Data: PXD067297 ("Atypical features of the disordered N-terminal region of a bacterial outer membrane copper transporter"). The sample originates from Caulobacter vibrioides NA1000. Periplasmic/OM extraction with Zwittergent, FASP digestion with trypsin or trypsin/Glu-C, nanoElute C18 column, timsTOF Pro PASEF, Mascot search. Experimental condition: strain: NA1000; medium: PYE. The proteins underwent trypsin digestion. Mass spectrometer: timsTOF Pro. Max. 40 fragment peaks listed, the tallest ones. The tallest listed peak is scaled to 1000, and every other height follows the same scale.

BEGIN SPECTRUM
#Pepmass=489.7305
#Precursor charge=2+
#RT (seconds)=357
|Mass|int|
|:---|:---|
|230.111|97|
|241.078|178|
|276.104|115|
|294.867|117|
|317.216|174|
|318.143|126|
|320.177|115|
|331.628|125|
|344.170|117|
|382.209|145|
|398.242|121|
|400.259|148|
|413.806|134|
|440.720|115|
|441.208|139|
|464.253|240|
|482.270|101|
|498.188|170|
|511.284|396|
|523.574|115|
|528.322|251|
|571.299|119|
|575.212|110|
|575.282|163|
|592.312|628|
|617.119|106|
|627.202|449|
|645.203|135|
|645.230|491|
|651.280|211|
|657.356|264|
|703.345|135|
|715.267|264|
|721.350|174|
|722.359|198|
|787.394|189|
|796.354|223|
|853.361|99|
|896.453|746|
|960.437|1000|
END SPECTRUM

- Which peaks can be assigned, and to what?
  y3 +AVK at 317.216 | y4 +M(+15.99) at 464.253 | y5 +Q at 592.312 | y6 +E at 721.350 | y5-NH3 at 575.282 | y6-CH4SO at 657.356 | y6-H2O at 703.345 | b2-NH3 at 241.078 | b4-NH3 at 498.188 | b5-NH3 at 645.230 | b6-H2O at 715.267 | a2 at 230.111

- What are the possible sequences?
  QEEQM(+15.99)AVK (firm, 99%)

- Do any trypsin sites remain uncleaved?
  The peptide contains none.

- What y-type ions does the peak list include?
  y3, y4, y5 and y6.

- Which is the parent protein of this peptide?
  Uncharacterized protein (CCNA_00375, A0A0H3C6P2), residues 71 to 78.

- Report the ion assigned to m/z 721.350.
  m/z 721.350 = y6; the last 6 residues (EQMAVK), charge 1+.